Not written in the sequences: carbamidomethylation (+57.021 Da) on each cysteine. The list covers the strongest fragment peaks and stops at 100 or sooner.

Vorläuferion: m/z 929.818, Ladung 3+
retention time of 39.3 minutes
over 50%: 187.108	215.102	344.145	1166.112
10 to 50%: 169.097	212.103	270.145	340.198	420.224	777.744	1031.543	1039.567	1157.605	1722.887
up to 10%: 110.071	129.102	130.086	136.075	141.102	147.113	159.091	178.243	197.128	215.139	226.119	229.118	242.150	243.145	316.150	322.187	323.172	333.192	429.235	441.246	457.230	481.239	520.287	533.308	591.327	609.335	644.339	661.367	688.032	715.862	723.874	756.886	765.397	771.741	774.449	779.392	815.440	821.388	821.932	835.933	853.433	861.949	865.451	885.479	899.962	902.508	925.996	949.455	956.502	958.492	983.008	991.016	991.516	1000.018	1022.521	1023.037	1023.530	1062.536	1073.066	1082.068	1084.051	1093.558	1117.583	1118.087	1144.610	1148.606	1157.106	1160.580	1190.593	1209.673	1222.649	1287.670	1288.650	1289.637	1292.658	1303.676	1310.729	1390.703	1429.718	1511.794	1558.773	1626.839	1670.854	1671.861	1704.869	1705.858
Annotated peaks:
ion	m/z
y1 +K	147.113
y2 +W	333.192
y3 +S	420.224
y4 +L	533.308
y5 +Q	661.367
y6 +I	774.449
y7 +Q	902.508
y8 +H	1039.567
y8++	520.287
y10 +GL	1209.673
y11 +T	1310.729
y14 +GGS	1511.794
y16 +PN	1722.887
y16++	861.949
y17++ +K	925.996
y18++ +N	983.008
y19++ +P	1031.543
y20++ +T	1082.068
y21++ +A	1117.583
y22++ +P	1166.112
y23++ +I	1222.649
y23+++	815.440
b2 +DV	215.102
b3 +E	344.145
b4 +I	457.230
b14	1390.703
y1-H2O	129.102
y1-NH3	130.086
y5-NH3	644.339
y7-NH3	885.479
y16-H2O	1704.869
y16-NH3	1705.858
y16-NH3++	853.433
y19-NH3++	1023.037
y20-H2O++	1073.066
y22-H2O++	1157.106
y22-NH3++	1157.605
a2	187.108
a3	316.150
a4	429.235
internal PA-CO	141.102
internal PA	169.097
internal PN	212.103
internal VE	229.118
internal QI	242.150
internal NK	243.145
internal PAT	270.145
internal PNK	340.198
internal TPNK	441.246
internal PATPN	481.239
internal PATPNK	609.335
immonium H	110.071
immonium W	159.091
y19-NH3++ iso1	1023.530
y21++ iso1	1118.087
Proposed sequence: DVEIPATPNKPNGGSTGLHQIQLSWK
Assignment confidence: very high
Next best: nothing close
Mods: none; Formula: C123H195N35O39; Calculated monoisotopic mass: 2786.4351 Da; Bond coverage: 21 of 25; Protein: Por secretion system protein (CUC04_10320, A0A2G9ID93); Species: Prevotella intermedia; Precursor neutral mass: 2786.432 Da; Order taken from the database: D1-V2, P11-N12, G17-L18

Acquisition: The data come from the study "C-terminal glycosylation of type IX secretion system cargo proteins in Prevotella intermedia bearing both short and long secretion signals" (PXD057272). Species of origin: Prevotella intermedia ATCC 25611 = DSM 20706. The study characterises C-terminal glycosylation and signal cleavage of type IX secretion system cargo proteins in Prevotella intermedia, which carry short or long C-terminal signal domains. Membrane and outer membrane vesicle fractions were partially deglycosylated, separated by SDS-PAGE into gel segments and analysed by LC-MS/MS; culture fluid proteins below 10 kDa were analysed to locate cleavage sites. Sample conditions: strain: ATCC 25611; medium: brain-heart infusion and tryptic soy broth with hemin, vitamin K and cysteine; time: 24 h growth. The digestion used trypsin. Tandem mass spectra were obtained on Orbitrap Fusion Lumos.